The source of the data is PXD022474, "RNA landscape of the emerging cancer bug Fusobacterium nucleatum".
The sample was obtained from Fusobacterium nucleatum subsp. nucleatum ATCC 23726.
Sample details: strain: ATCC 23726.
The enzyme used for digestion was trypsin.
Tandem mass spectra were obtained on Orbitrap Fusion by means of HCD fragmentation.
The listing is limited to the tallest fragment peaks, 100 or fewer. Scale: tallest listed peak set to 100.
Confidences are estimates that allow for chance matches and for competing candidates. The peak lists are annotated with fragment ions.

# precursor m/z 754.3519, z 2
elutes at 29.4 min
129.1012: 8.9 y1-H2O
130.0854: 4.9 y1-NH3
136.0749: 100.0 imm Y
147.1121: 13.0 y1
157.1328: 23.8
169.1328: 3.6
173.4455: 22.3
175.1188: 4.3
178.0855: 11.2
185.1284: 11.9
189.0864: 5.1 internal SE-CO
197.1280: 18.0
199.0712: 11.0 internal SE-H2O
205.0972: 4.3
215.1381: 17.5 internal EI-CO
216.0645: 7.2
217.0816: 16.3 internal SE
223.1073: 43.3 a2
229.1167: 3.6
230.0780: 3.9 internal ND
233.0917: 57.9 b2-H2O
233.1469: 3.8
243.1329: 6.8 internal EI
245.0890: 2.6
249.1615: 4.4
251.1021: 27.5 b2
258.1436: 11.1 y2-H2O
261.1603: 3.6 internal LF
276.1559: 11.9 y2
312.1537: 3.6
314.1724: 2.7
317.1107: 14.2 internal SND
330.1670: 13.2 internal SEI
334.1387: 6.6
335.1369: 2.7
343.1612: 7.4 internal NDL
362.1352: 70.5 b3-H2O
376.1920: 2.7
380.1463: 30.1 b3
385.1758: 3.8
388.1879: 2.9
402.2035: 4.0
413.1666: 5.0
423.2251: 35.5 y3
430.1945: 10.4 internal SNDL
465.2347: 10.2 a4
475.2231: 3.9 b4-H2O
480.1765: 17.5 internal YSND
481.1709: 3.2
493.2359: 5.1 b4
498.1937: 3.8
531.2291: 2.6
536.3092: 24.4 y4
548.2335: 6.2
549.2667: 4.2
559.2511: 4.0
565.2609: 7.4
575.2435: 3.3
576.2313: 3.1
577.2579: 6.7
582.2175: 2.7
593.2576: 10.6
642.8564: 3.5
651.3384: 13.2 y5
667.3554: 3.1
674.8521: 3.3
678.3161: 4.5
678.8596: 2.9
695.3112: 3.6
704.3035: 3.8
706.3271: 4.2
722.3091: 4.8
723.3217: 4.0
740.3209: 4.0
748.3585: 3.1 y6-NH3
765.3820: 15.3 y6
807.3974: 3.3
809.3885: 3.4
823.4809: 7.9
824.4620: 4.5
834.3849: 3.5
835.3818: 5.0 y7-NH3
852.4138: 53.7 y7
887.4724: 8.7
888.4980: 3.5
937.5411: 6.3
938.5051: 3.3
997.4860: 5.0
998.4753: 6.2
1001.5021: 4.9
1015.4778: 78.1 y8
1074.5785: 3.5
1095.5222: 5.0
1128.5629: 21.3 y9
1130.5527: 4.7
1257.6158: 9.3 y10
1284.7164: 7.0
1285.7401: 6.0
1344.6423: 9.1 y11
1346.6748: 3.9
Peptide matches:
  YSEIYSNDLFEK (99%)
Monoisotopic mass: 1506.6878 Da
Precursor mass error: +0.9 ppm
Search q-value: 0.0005
Precursor neutral mass: 1506.689 Da
Order taken from the database: none